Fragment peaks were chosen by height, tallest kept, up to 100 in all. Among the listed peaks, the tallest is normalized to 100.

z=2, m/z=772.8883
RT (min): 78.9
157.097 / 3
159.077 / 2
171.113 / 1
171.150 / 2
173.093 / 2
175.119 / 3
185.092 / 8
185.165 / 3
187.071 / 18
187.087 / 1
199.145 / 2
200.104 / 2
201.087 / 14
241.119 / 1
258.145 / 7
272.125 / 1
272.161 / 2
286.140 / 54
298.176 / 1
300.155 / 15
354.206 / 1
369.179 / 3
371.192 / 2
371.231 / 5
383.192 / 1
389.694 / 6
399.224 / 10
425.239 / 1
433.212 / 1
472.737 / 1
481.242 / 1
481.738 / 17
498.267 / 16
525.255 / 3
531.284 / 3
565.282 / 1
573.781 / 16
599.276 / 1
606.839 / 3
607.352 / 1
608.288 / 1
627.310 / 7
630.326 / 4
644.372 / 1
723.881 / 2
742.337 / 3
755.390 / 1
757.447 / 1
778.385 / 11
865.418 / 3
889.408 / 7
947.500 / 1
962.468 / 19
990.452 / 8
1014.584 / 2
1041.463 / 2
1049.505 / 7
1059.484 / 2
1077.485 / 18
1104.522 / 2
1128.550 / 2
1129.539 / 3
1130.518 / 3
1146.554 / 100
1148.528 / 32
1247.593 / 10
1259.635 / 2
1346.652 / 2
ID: GEVIPSPSPYTNAGR
Confidence in the match: very strong
Calculated mass: 1543.7631 Da
Precursor mass error: -0.7 ppm
Matched intensity: 62%
Bonds covered: 9 of 14
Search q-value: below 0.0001
From protein: Tryptophan synthase beta chain 2 (trpB2, O67409)
Organism: Aquifex aeolicus
Measured neutral mass: 1543.762 Da
Order taken from the database: G1-E2, P9-T11, N12-G14
Peaks accounted for: 1146.554: y11, 286.140: b3, 962.468: y9, 187.071: b2, 481.738: y9^2, 573.781: y11^2, 778.385: y7, 399.224: b4, 185.092: PS internal, 258.145: a3, 1049.505: y10, 389.694: y7^2, 371.231: a4, 630.326: y12^2, 157.097: PS-CO internal, 175.119: y1, 525.255: y10^2, 369.179: PSPS internal, 865.418: y8, 159.077: a2, 1259.635: y12, 1128.550: b11, 298.176: IPS internal, 472.737: y9-H2O^2, 272.125: SPS internal, 433.212: y8^2
Probably co-isolated: AEVVASTFDEPPER [z=2] - 201.087: b2, 300.155: b3, 498.267: y4, 627.310: y5, 742.337: y6, 889.408: y7, 990.452: y8, 1077.485: y9, 1148.528: y10, 1247.593: y11, 1346.652: y12

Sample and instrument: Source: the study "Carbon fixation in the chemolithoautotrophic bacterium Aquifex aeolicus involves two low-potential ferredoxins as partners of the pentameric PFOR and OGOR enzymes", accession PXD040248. The sample comes from Aquifex aeolicus. Protein digestion was performed with trypsin. Setup: Q Exactive, HCD.